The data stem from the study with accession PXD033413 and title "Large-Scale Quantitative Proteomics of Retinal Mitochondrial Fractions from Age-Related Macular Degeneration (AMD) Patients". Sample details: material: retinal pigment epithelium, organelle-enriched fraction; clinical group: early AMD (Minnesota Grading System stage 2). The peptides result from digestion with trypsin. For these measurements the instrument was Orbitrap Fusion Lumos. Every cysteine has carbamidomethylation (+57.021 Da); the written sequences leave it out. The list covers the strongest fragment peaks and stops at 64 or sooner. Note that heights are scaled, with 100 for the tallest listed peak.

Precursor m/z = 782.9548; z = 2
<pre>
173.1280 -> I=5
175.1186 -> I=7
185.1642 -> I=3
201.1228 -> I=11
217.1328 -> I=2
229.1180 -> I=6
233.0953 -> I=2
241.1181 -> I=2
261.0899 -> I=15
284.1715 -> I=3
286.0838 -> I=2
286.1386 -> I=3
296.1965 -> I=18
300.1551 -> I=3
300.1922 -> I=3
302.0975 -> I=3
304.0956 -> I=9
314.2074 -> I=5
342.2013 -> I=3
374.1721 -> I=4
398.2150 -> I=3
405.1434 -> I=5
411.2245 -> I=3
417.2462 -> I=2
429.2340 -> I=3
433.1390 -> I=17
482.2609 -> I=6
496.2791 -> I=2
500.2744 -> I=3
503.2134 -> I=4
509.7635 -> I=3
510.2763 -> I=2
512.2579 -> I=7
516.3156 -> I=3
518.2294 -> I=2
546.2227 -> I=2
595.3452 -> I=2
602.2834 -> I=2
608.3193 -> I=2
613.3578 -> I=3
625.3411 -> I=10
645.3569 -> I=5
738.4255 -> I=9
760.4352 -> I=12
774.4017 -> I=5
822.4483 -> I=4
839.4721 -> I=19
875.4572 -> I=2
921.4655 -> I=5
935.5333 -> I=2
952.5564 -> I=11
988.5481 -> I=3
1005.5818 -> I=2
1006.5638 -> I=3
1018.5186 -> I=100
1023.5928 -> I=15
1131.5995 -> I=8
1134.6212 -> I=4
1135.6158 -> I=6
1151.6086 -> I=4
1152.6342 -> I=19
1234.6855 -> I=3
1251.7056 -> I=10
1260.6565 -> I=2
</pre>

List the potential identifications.
ISIVEALTLLNNHK
Confidence in the match: 0.99

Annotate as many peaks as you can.
y2 at 284.1715; y3 at 398.2150; y4 at 512.2579; y5 at 625.3411; y6 at 738.4255; y7 at 839.4721; y8 at 952.5564; y9 at 1023.5928; y10 at 1152.6342; y11 at 1251.7056; b2 at 201.1228; b3 at 314.2074; b6 at 613.3578; y5-NH3 at 608.3193; y7-NH3 at 822.4483; y8-NH3 at 935.5333; y9-H2O at 1005.5818; y9-NH3 at 1006.5638; y10-H2O at 1134.6212; y10-NH3 at 1135.6158; y11-NH3 at 1234.6855; b3-H2O at 296.1965; b6-H2O at 595.3452; a2 at 173.1280; int. VEA at 300.1551; int. SIV at 300.1922; int. IVE at 342.2013; int. SIVE at 429.2340
Another precursor seems to contribute: GDMEIPFEEVLER [z=2] - y1 at 175.1186; b3 at 304.0956; y3 at 417.2462; b4 at 433.1390; y4 at 516.3156; b5 at 546.2227; y5 at 645.3569; y6 at 774.4017; y7 at 921.4655; y8 at 1018.5186; y9 at 1131.5995